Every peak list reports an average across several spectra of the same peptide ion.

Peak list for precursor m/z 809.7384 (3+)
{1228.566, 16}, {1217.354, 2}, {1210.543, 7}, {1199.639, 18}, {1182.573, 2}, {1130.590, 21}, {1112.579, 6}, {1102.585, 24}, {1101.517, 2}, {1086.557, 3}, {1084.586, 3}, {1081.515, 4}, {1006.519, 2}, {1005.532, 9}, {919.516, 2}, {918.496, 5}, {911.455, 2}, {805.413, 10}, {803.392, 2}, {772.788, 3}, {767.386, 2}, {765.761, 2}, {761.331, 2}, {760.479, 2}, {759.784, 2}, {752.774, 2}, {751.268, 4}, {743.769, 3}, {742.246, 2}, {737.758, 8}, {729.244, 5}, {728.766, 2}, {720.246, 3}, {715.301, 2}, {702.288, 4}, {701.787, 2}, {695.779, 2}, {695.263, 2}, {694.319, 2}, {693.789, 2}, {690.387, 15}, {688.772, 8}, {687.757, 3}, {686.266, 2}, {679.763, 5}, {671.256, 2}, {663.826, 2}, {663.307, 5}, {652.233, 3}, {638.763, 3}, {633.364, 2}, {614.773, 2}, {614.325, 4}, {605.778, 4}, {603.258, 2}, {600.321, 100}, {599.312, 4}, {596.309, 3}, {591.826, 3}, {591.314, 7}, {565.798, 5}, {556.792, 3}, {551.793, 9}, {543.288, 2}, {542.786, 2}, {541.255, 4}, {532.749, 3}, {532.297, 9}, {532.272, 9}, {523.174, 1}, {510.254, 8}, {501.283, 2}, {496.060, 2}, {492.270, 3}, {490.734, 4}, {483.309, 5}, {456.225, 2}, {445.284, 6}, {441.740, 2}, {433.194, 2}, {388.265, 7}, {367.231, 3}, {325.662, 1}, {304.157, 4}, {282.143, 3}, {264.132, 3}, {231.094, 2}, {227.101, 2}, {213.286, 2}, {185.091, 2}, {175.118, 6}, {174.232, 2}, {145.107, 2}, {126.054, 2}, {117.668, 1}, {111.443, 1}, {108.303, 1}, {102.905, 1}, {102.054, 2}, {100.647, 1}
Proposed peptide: [iTRAQ4plex]-RLS[Phospho]SVSGSTEPPSLDGTSGPK[iTRAQ4plex]
Confidence in the match: 50%
Not ruled out: [iTRAQ4plex]-RLSS[Phospho]VSGSTEPPSLDGTSGPK[iTRAQ4plex], probability 25%; [iTRAQ4plex]-RLSSVS[Phospho]GSTEPPSLDGTSGPK[iTRAQ4plex], probability 20%
The peaks do not settle the modification site.
Identified fragments under the best match: 388.265 -> y2, 445.284 -> y3, 633.364 -> y5, 690.387 -> y6, 805.413 -> y7, 918.496 -> y8, 1005.532 -> y9, 1102.585 -> y10, 551.793 -> y10^2, 1199.639 -> y11, 600.321 -> y11^2, 767.386 -> b5, 911.455 -> b7, 456.225 -> b7^2, 1228.566 -> b10, 614.773 -> b10^2, 663.307 -> b11^2, 1084.586 -> y10-H2O, 542.786 -> y10-H2O^2, 543.288 -> y10-NH3^2, 591.314 -> y11-H2O^2, 483.309 -> b3-H3PO4, 282.143 -> b3-H2O^2, 325.662 -> b4-H2O^2, 490.734 -> b8-H2O^2, 1081.515 -> b9-H2O, 501.283 -> b9-H3PO4^2, 541.255 -> b9-H2O^2, 1130.590 -> b10-H3PO4, 1210.543 -> b10-H2O, 565.798 -> b10-H3PO4^2, 605.778 -> b10-H2O^2, 614.325 -> b11-H3PO4^2, 803.392 -> b14-NH3^2, 185.091 -> PS internal, 227.101 -> EP internal, 231.094 -> TE internal, 510.254 -> PPSLD internal, 102.054 -> imm(E), 145.107 -> cleaved tag, 591.826 -> y11-H2O^2 iso1, 1006.519 -> y9 iso1

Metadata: The sample was obtained from Mus musculus. Fragmentation: HCD.